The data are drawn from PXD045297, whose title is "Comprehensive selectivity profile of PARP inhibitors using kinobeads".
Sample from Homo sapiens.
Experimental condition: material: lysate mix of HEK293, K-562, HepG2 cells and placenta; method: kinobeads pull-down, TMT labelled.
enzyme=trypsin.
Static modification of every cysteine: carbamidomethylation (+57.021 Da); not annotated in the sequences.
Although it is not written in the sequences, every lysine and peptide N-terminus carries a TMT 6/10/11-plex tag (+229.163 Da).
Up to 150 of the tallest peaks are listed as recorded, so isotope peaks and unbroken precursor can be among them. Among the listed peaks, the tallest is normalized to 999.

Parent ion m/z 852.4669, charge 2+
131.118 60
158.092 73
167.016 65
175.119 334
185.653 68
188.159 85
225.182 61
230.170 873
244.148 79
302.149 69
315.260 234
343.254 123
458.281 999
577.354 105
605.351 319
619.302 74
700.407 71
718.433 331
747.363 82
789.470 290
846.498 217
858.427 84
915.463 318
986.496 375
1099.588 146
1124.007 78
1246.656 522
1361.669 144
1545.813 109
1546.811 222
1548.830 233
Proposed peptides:
  LDFLAGPGSLGGASGR, probability 90%
Monoisotopic mass: 1702.9205 Da; Precursor mass error: -0.7 ppm; Explained intensity: 80%; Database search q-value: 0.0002; Protein match: Cyclin-G-associated kinase (GAK, O14976); Neutral mass: 1702.919 Da; Peptide ends: one end was not made by the enzyme
Peak annotations: 158.092 is y1-NH3 | 175.119 is y1 | 230.170 is intact tag | 302.149 is y3-NH3 | 315.260 is a1 | 343.254 is b1 | 458.281 is b2 | 577.354 is a3 | 605.351 is b3 | 718.433 is b4 | 789.470 is b5 | 846.498 is b6 | 915.463 is y11 | 986.496 is y12 | 1099.588 is y13 | 1246.656 is y14 | 1361.669 is y15